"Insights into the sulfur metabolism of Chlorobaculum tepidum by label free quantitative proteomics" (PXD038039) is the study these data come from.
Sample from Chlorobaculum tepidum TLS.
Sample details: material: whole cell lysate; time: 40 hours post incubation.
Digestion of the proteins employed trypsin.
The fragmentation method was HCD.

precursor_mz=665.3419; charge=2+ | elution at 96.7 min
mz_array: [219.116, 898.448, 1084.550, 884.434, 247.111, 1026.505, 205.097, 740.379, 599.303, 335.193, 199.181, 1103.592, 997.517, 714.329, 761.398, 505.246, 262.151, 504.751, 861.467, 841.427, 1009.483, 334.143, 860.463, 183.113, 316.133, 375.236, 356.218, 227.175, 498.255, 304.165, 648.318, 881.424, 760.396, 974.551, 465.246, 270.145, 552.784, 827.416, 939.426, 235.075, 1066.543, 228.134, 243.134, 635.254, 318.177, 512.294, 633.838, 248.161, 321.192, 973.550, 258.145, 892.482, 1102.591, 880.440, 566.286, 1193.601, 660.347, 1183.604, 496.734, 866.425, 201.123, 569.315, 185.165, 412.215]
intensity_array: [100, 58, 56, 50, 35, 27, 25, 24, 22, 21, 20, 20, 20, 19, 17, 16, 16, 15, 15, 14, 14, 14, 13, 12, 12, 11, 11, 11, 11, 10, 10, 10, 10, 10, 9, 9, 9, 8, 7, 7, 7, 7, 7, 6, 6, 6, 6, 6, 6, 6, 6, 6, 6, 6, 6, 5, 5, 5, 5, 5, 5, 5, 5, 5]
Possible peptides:
1) FGVQGTGNGHISR (90%)
PTMs: none; Molecular formula: C56H88N20O18; Error: +8.0 ppm; Share of listed intensity explained: 28%; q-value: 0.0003; Source protein: Glycosyltransferase (CT0344, Q8KFI2); Precursor neutral mass: 1328.669 Da; Order not fixed by the main ion series: F1-G2, G7-N8, S12-R13
Annotation: 262.151 y(2), 375.236 y(3), 512.294 y(4), 569.315 y(5), 740.379 y(7), 841.427 y(8), 898.448 y(9), 1026.505 y(10), 205.097 b(2), 304.165 b(3), 412.215 y(8)-H2O^2+, 880.440 y(9)-H2O, 881.424 y(9)-NH3, 1009.483 y(10)-NH3, 504.751 y(10)-H2O^2+, 505.246 y(10)-NH3^2+